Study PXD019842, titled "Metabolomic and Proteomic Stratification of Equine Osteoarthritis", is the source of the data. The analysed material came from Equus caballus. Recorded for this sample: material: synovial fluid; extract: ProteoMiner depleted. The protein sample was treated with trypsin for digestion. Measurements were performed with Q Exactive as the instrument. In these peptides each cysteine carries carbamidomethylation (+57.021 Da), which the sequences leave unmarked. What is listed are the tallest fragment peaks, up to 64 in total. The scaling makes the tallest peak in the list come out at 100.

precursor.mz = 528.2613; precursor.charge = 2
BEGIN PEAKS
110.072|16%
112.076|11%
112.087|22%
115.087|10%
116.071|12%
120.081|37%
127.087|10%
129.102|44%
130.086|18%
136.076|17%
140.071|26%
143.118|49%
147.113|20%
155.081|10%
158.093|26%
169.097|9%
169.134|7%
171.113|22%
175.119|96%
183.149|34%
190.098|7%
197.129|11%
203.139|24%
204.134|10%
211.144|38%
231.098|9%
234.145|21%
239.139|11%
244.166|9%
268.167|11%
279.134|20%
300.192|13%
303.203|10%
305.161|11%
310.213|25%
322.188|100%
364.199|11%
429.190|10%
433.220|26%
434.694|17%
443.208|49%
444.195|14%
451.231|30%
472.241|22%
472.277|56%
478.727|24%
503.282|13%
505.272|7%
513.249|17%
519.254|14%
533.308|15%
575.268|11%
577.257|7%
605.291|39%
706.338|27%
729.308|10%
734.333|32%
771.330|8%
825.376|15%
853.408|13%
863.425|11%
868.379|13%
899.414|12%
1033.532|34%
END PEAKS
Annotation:
y1 175.119
y2 322.188
y3 451.231
y7(2+) 443.208
y8(2+) 478.727
b2 171.113
b3 268.167
b6 605.291
b7 734.333
y1-NH3 158.093
y2-NH3 305.161
y3-H2O 433.220
y6-NH3 771.330
y7-NH3 868.379
y7-NH3(2+) 434.694
a2 143.118
a7 706.338
precursor-H2O(2+) 519.254
internal AP 169.097
internal PL-CO 183.149
internal PL 211.144
immonium R-NH3 112.087
immonium F 120.081
Suggested sequence: VAPLSDEFR plus a sodium ion in place of a proton (+21.982 Da), site not determined
Certainty: strong